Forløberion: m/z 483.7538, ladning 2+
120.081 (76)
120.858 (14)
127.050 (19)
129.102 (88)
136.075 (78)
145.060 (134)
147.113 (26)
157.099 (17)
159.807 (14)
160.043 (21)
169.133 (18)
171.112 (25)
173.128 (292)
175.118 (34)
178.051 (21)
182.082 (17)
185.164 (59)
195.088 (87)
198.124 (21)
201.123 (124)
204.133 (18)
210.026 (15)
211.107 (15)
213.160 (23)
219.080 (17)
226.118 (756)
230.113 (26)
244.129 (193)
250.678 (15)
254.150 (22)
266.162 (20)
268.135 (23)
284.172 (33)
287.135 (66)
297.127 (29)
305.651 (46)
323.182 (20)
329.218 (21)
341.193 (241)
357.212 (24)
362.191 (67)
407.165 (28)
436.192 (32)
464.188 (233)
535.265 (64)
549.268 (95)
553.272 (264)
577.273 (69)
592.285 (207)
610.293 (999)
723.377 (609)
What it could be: {"[+43.0058]-TVIGPDGHK": "90%"}
Modifications: carbamylation on the N-terminus
Formula: C41H67N13O14
Monoisotopic mass: 965.4930 Da
Mass error: +0.0 ppm
Intensity explained: 74%
From protein: Fibrinogen alpha chain (FGA, P02671)
Neutral mass: 965.493 Da
Order taken from the database: P5-D6
Peak labels:
mz,ion
129.10,y1-H2O+
145.06,b1+
147.11,y1+
171.11,int IG
185.16,int VI-CO
195.09,int GH
213.16,int VI
226.12,b2-H2O+
244.13,b2+
266.16,y2-H2O+
268.14,y5-H2O++
284.17,y2+
305.65,y6++
323.18,y3-H2O+
329.22,a3+
341.19,y3+
357.21,b3+
362.19,y7++
407.17,int PDGH
535.27,y5-H2O+
553.27,y5+
592.29,y6-H2O+
610.29,y6+
723.38,y7+

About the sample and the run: Sample organism: Homo sapiens. Protein digestion was performed with trypsin. Run on Q Exactive.